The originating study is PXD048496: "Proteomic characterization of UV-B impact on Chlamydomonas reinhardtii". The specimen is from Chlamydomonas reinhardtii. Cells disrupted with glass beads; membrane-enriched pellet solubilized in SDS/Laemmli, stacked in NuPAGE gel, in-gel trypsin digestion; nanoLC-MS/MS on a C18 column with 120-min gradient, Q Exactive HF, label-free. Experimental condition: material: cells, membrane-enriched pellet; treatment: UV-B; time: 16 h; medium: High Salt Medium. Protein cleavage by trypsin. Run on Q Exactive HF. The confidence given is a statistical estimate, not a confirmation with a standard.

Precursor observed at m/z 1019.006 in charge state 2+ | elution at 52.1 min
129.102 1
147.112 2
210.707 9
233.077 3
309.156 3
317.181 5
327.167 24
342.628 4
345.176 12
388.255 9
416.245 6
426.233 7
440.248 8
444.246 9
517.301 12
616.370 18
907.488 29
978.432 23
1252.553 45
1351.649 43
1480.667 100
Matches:
* VSGTVIEVDDDGAYVEIGAK: near certain, 99%
Formula: C88H141N21O34
Share of listed intensity explained: 85%
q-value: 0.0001
Species: Chlamydomonas reinhardtii
Observed mass: 2035.997 Da
Order taken from the database: V1-T4, G12-Y14, I17-A19
Peak assignments:
129.102,y1-H2O
147.112,y1
317.181,a4
327.167,b4-H2O
345.176,b4
388.255,y4
426.233,b5-H2O
444.246,b5
517.301,y5
616.370,y6
907.488,y9
1252.553,y12
1351.649,y13
1480.667,y14